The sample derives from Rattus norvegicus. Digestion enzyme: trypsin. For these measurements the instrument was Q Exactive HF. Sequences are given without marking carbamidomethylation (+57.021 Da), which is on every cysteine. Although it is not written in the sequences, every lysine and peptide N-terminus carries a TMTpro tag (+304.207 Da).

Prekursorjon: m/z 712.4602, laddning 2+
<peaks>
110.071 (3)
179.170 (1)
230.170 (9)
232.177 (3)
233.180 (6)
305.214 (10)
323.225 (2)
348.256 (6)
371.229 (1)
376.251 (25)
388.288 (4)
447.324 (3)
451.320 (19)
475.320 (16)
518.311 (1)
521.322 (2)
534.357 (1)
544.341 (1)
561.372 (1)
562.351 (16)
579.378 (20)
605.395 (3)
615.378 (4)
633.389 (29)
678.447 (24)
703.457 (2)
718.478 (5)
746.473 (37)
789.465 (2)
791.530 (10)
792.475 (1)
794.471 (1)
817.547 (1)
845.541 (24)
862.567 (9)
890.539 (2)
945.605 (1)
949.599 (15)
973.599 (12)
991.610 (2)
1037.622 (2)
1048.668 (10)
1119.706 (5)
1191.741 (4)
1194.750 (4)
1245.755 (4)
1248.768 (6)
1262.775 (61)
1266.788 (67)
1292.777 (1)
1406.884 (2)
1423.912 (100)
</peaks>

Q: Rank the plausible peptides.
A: AVSAIVQK
Certainty: 99%

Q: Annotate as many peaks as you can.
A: intact tag 305.214 | a1 348.256 | internal VSAI 371.229 | b1 376.251 | a2 447.324 | y1 451.320 | b2 475.320 | a3 534.357 | b3-H2O 544.341 | b3 562.351 | y2 579.378 | a4 605.395 | b4-H2O 615.378 | b4 633.389 | y3 678.447 | prec-H2O(2+) 703.457 | a5 718.478 | b5 746.473 | y4 791.530 | a6 817.547 | b6 845.541 | y5 862.567 | a7 945.605 | y6 949.599 | b7 973.599 | y7 1048.668 | prec 1423.912

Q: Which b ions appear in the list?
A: b1, b2, b3, b4, b5, b6 and b7.